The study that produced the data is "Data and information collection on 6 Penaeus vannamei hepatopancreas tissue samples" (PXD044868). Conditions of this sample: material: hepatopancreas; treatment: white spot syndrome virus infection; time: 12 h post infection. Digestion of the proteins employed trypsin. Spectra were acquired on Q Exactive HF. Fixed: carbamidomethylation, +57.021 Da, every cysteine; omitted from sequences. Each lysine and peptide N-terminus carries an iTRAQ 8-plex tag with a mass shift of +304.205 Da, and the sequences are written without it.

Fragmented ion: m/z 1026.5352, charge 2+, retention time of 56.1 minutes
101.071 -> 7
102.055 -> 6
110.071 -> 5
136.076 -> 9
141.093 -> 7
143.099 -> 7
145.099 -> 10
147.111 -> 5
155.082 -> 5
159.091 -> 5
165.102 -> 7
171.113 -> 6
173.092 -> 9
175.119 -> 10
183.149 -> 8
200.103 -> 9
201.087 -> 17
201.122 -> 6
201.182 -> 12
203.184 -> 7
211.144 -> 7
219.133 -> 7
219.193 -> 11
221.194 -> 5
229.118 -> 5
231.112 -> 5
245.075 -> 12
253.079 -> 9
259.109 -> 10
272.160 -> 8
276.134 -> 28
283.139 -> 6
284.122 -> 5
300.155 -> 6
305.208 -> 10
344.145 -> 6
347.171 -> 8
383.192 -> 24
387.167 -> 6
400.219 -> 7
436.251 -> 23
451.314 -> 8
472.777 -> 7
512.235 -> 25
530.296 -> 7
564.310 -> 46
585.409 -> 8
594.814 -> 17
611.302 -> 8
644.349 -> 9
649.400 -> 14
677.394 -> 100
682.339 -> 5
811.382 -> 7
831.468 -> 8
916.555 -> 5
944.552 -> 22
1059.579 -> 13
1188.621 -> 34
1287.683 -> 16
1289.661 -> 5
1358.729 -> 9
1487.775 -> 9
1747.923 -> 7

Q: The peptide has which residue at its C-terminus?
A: Valine (V).

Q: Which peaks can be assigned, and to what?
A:
- y2 +TV, 219.13
- b1 +M, 436.25
- b2 +Q, 564.31
- b3 +L, 677.39
- b5 +PG, 831.47
- b6 +I, 944.55
- b7 +D, 1059.58
- b8 +E, 1188.62
- b9 +V, 1287.68
- b10 +A, 1358.73
- b11 +E, 1487.78
- y2-H2O, 201.12
- y3-H2O, 272.16
- y4-H2O, 400.22
- a3, 649.40
- a6, 916.56
- int PG, 155.08
- int GI, 171.11
- int AT, 173.09
- int LP-CO, 183.15
- int QA, 200.10
- int AE, 201.09
- int LP, 211.14
- int ID, 229.12
- int DE, 245.08
- int FQ, 276.13
- int EVA, 300.16
- int DEV, 344.15
- int FQA, 347.17
- int PGID, 383.19
- int PGIDE, 512.24
- int PGIDEV, 611.30
- imm. Q, 101.07
- imm. E, 102.06

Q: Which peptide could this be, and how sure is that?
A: MQLPGIDEVAEFQATV
Probability correct: 99%

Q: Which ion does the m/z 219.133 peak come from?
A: Peak m/z 219.133 -> y2: the last 2 residues (TV), charge 1+.